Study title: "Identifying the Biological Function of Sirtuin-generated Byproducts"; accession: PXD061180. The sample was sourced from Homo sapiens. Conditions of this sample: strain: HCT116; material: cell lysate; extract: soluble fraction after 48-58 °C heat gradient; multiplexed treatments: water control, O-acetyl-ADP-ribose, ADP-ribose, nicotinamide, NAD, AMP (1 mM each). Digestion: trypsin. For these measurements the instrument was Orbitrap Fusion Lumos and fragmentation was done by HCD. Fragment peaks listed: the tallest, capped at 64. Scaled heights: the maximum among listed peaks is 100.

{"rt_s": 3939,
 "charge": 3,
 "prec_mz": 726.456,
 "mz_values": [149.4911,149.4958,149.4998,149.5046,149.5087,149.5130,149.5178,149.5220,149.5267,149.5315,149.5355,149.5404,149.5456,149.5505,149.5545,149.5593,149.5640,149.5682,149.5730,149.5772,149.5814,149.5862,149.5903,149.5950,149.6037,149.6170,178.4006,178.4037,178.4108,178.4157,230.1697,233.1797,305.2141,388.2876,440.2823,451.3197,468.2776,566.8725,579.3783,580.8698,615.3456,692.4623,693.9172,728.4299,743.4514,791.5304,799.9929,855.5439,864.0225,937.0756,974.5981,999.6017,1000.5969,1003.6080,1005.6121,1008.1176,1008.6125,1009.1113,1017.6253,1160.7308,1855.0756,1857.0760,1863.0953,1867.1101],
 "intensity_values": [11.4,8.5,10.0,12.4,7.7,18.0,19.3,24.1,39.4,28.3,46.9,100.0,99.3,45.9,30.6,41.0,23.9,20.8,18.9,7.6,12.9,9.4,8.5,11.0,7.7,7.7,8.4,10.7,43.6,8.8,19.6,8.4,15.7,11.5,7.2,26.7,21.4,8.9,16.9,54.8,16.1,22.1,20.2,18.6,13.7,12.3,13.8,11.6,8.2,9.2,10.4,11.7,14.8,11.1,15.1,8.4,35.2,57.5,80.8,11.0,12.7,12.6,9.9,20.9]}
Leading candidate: (tmtpro)-YFLK(tmtpro)PEVLQK(tmtpro), 0.99
Mods: a TMTpro tag on the N-terminus, a TMTpro tag on K4 and a TMTpro tag on K10 | Calculated mass: 2176.3441 Da | Intensity explained: 28% | Backbone bonds with an ion: 8 of 9 | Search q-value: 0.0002 | Protein: Neutral cholesterol ester hydrolase 1 (NCEH1, Q6PIU2) | Species: Homo sapiens | Precursor neutral mass: 2176.346 Da | Residues whose order the peaks leave open: P5-E6
Interpreted peaks:
| m/z | ion |
|---|---|
| 305.21 | intact tag |
| 440.28 | a1 |
| 451.32 | y1 |
| 468.28 | b1 |
| 579.38 | y2 |
| 580.87 | b4^2+ |
| 615.35 | b2 |
| 692.46 | y3 |
| 693.92 | b6^2+ |
| 728.43 | b3 |
| 743.45 | b7^2+ |
| 791.53 | y4 |
| 799.99 | b8^2+ |
| 855.54 | y9^2+ |
| 864.02 | b9^2+ |
| 1000.60 | y6-NH3 |
| 1017.63 | y6 |
| 1160.73 | b4 |